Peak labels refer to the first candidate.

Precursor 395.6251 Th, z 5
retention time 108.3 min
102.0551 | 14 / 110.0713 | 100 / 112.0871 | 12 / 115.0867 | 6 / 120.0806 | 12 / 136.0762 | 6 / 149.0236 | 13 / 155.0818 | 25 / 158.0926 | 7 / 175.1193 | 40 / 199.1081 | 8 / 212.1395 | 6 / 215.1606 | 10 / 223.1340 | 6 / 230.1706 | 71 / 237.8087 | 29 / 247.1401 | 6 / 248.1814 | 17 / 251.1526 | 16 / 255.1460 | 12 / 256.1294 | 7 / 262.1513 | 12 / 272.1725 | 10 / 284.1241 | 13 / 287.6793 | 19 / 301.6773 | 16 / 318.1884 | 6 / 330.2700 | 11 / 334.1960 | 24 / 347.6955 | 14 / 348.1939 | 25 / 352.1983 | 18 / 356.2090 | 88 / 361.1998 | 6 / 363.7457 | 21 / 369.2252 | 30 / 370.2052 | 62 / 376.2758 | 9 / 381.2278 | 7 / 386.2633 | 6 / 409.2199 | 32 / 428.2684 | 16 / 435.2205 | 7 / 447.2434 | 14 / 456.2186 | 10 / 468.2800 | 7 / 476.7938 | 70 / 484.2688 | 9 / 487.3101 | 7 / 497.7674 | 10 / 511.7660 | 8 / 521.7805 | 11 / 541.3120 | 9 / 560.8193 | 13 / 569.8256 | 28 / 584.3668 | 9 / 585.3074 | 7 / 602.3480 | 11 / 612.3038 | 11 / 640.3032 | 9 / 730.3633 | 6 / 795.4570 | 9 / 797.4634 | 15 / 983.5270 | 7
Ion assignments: y1 175.12, y2 272.17, y3 369.23, y4^2 363.75, y5^2 428.27, y6^2 476.79, y7^2 541.31, y8^2 569.83, b2^2 251.15, b3 602.35, b3^2 301.68, b4^2 370.21, b4^3 247.14, b6^2 447.24, b7^2 511.77, y1-NH3 158.09, y2-NH3 255.15, y3-NH3 352.20, y6-NH3^2 468.28, y8-H2O^2 560.82, b2-NH3 484.27, b4-H2O^2 361.20, internal PG 155.08, internal PGE 284.12, internal EK[TMT6plex] 487.31, E immonium 102.06, H immonium 110.07, R-NH3 immonium 112.09, intact tag 230.17
ID: [TMT6plex]-RDTHPGEPEK[TMT6plex]PPR (very strong)
PTMs: a TMT 6/10/11-plex tag on the N-terminus and a TMT 6/10/11-plex tag on K10; Elemental formula: C80[13C]8H142N24[15N]2O25; Calculated mass: 1973.0849 Da; Bonds covered: 11 of 12; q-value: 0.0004; Species: Mus musculus; Observed mass: 1973.089 Da

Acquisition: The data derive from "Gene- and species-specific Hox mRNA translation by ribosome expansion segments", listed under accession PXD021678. The sample originates from Mus musculus. Sample details: strain: C3H/10T1/2; material: cell lysate; extract: 4xS1m aptamer RNA pulldown, RNase A eluate. Protein cleavage by trypsin. MS2 spectra: HCD, acquired on LTQ Orbitrap Elite.